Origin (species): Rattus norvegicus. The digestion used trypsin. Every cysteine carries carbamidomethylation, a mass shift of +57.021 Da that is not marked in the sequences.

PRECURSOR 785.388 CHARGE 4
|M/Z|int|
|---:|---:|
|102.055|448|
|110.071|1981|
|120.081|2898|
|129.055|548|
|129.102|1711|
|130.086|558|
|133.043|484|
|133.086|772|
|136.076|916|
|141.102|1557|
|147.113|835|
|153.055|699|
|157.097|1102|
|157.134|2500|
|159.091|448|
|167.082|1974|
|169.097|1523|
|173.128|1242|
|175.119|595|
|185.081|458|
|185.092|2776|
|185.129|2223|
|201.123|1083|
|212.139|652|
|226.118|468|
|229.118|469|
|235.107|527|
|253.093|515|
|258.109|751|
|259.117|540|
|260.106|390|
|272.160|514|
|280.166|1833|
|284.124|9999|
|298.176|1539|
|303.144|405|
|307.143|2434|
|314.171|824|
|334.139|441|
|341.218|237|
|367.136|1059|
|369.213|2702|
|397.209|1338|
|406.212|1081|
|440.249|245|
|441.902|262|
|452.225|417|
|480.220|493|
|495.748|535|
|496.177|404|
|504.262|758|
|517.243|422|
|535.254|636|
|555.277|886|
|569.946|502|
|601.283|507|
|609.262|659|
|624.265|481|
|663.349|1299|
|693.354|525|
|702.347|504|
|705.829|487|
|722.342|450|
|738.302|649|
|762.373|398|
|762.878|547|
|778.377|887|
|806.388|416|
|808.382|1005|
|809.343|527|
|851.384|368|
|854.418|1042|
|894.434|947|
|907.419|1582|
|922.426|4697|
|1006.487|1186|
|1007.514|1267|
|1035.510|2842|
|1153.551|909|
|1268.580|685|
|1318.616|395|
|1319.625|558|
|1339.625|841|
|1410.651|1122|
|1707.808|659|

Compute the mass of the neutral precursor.
With 1.00728 as the proton mass, (m/z − 1.00728) × 4 = 3137.523 Da.

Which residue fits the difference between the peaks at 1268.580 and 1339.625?
The spacing comes out at 71.045. That corresponds to alanine (A), residue mass 71.037.

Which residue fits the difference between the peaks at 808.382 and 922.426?
Taking the difference yields 114.044, in agreement with asparagine (N), residue mass 114.043.

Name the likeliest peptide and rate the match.
LAEIEHDNIPADLPSIAADFVEDKEVCK
Match confidence: secure

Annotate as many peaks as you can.
- y1, 147.11
- y2, 307.14
- y3, 406.21
- y4, 535.25
- y5, 663.35
- y6, 778.38
- y7, 907.42
- y7(3+), 303.14
- y8, 1006.49
- y9, 1153.55
- y10, 1268.58
- y11, 1339.63
- y12, 1410.65
- y12(2+), 705.83
- y13(2+), 762.37
- y15(2+), 854.42
- y15(3+), 569.95
- b2, 185.13
- b3, 314.17
- b6, 693.35
- b7, 808.38
- b8, 922.43
- b9, 1035.51
- b12, 1318.62
- y1-18, 129.10
- y1-17, 130.09
- y4-18, 517.24
- a2, 157.13
- a8, 894.43
- a9, 1007.51
- int(PA-28), 141.10
- int(PS-28), 157.10
- int(PS-18), 167.08
- int(PA), 169.10
- int(SI-28), 173.13
- int(PS), 185.09
- int(SI), 201.12
- int(DL), 229.12
- int(HD), 253.09
- int(AAD), 258.11
- int(VC), 260.11
- int(SIA), 272.16
- int(LPS-18), 280.17
- int(PAD), 284.12
- int(LPS), 298.18
- int(ADF), 334.14
- int(HDN), 367.14
- int(PSIA), 369.21
- int(IPAD), 397.21
- int(PSIAA), 440.25
- int(HDNI), 480.22
- int(EHDN), 496.18
- int(PSIAAD), 555.28
- E immonium, 102.06
- H immonium, 110.07
- F immonium, 120.08
- C(cam) immonium, 133.04
- y13(2+)+i, 762.88
- b12+i, 1319.63